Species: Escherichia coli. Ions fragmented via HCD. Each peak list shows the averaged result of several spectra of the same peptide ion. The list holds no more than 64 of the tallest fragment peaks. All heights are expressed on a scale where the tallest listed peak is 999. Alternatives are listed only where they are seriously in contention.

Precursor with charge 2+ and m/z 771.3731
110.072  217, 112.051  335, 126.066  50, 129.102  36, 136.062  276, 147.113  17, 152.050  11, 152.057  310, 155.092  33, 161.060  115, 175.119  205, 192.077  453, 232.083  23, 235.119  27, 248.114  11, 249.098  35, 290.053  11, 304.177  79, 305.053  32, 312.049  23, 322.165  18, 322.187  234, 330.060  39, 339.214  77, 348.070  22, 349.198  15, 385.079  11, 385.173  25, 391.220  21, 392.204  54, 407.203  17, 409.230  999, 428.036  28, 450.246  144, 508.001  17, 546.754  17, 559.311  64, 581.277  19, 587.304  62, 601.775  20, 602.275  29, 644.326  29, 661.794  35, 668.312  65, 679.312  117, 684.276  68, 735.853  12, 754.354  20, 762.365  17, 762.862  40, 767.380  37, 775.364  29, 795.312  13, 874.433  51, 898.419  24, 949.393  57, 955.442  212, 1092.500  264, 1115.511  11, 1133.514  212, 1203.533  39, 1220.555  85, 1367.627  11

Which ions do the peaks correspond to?
y1 +R = 175.119, y3 +PH = 409.230, y5 +GD = 581.277, y6 +S = 668.312, y7 +V = 767.380, y8 +M = 898.419, y9 +G = 955.442, y10 +H = 1092.500, y10++ = 546.754, y11 +Q = 1220.555, y12++ +H = 679.312, y13++ +L = 735.853, b3 +ALH = 322.187, b4 +Q = 450.246, b5 +H = 587.304, b6 +G = 644.326, b7 +M = 775.364, b8 +V = 874.433, b11 +SGD = 1133.514, b13 +PH = 1367.627, y3-H2O = 391.220, y3-NH3 = 392.204, y11-NH3 = 1203.533, y11-H2O++ = 601.775, y11-NH3++ = 602.275, b3-H2O = 304.177, b11-H2O = 1115.511, a5 = 559.311, prec-H2O++ = 762.365, prec-NH3++ = 762.862, int PH = 235.119, immonium H = 110.072

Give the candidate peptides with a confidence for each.
ALHQHGMVSGDPHR
Confidence: almost certain, 99%
Also possible: -